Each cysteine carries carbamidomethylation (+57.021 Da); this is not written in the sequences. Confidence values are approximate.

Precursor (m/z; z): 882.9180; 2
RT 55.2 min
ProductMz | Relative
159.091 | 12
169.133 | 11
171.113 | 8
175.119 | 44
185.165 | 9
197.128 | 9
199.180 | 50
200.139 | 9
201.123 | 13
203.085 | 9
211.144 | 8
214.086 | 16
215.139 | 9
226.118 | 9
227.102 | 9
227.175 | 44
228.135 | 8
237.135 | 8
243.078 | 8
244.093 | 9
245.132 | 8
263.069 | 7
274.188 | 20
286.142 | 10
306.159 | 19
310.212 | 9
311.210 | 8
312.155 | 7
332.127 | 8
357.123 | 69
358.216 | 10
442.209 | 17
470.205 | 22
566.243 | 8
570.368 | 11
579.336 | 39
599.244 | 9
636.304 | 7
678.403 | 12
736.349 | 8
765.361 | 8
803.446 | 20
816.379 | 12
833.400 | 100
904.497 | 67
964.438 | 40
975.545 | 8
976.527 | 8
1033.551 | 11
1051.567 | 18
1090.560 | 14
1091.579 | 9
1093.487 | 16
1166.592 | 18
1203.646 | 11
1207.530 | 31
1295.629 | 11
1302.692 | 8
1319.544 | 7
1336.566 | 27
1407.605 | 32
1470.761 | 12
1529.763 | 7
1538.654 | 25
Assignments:
  175.119 y1
  274.188 y2
  579.336 y5
  678.403 y6
  904.497 y8
  1051.567 y9
  1166.592 y10
  1295.629 y11
  243.078 b2
  357.123 b3
  470.205 b4
  599.244 b5
  1033.551 y9-H2O
  442.209 a4
Peptide call: [-17.0265]-QMNLEDFPEVPAHVR
Estimated confidence: 0.90
Formula: C78H117N21O24S; Monoisotopic mass: 1763.8301 Da; Precursor mass error: -4.9 ppm; Cleavages seen: 10 of 14; Observed mass: 1763.821 Da

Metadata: Metaproteomic survey of the coral holobiont in nine reef-building coral species sampled as apparently healthy colonies or colonies with Stony Coral Tissue Loss Disease (SCTLD), to find molecular traits of disease progression shared across species. The runs here cover six species. Experimental condition: organism: Meandrina meandrites; material: coral nubbin (tissue with skeleton). Peptides were generated by digestion with trypsin. Acquisition was done on Orbitrap Fusion Lumos.